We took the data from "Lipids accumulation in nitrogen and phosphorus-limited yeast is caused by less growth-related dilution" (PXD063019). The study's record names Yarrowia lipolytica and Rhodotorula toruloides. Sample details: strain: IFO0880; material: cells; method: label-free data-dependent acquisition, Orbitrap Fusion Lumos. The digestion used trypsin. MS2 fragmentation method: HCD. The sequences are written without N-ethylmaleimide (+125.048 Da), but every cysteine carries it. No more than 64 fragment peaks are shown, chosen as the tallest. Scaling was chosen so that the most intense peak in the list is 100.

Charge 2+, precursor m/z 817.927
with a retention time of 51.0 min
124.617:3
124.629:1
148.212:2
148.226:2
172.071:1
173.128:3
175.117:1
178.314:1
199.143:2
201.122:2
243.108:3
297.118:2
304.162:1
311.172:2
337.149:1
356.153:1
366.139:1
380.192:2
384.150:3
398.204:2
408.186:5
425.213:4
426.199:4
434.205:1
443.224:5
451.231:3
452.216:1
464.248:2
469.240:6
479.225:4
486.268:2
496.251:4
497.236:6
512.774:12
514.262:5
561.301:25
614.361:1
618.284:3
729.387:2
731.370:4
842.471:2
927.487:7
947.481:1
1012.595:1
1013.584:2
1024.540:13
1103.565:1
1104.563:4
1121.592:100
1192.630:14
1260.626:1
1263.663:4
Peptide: SLGNAAPPPVLGQEER [99%]
Molecular formula: C70H115N21O24
Share of listed intensity explained: 80%
Bond coverage: 10 of 15
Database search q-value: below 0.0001
Residues the ladder does not order: S1-L2, G3-N4, P9-V10, G12-E14
Interpreted peaks: GN internal at 172.071, a2 at 173.128, y1 at 175.117, b2 at 201.122, GNA internal at 243.108, y2 at 304.162, b5-H2O at 425.213, b5-NH3 at 426.199, b5 at 443.224, y8++ at 464.248, a6 at 486.268, b6-H2O at 496.251, b6-NH3 at 497.236, y9++ at 512.774, b6 at 514.262, y10++ at 561.301, y5 at 618.284, y6 at 731.370, y8 at 927.487, y9 at 1024.540, y10-NH3 at 1104.563, y10 at 1121.592, y11 at 1192.630, y12 at 1263.663